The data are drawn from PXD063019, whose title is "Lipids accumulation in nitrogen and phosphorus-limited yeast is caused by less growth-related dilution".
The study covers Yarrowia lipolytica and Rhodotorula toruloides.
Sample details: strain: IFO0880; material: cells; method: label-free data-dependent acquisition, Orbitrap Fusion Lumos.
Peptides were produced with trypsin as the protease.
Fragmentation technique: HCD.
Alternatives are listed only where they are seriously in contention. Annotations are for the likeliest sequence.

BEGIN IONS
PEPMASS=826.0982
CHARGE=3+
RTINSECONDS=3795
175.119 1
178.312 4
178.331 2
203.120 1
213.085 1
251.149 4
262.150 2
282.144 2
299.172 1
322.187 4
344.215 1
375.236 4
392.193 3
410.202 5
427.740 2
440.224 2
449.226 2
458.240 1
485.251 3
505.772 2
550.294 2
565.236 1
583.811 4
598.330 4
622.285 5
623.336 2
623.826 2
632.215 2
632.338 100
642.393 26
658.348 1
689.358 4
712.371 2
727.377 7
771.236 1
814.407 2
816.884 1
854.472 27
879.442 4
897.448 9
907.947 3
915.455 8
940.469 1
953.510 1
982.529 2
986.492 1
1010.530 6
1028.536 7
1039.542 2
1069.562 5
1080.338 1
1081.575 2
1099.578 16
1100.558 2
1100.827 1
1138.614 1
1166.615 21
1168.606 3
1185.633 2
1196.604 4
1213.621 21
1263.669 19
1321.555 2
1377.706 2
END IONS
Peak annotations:
m/z 175.12: y1
m/z 213.09: int PD
m/z 251.15: b2
m/z 262.15: y2
m/z 282.14: int PPS
m/z 299.17: int LAN
m/z 322.19: b3
m/z 375.24: y3
m/z 410.20: int PPSQ
m/z 427.74: y8^2+
m/z 449.23: b8-H2O^2+
m/z 485.25: b4
m/z 505.77: b9-H2O^2+
m/z 550.29: b10^2+
m/z 583.81: y11^2+
m/z 598.33: b5
m/z 622.29: int PPSQPD
m/z 623.34: y12-H2O^2+
m/z 623.83: y12-NH3^2+
m/z 632.34: y12^2+
m/z 642.39: y6
m/z 689.36: y13^2+
m/z 727.38: b6
m/z 814.41: b7
m/z 854.47: y8
m/z 897.45: b8-H2O
m/z 915.46: b8
m/z 982.53: y9
m/z 1010.53: b9-H2O
m/z 1028.54: b9
m/z 1069.56: y10
m/z 1081.58: b10-H2O
m/z 1099.58: b10
m/z 1166.62: y11
m/z 1185.63: a11
m/z 1196.60: b11-NH3
m/z 1213.62: b11
m/z 1263.67: y12
m/z 1377.71: y13
Top hit: LHAYLESTLANPPSQPDPAVLSR
Confidence: 99%
Modified residues: none
Explained intensity: 87%
Cleavages seen: 18 of 22
Observed mass: 2475.273 Da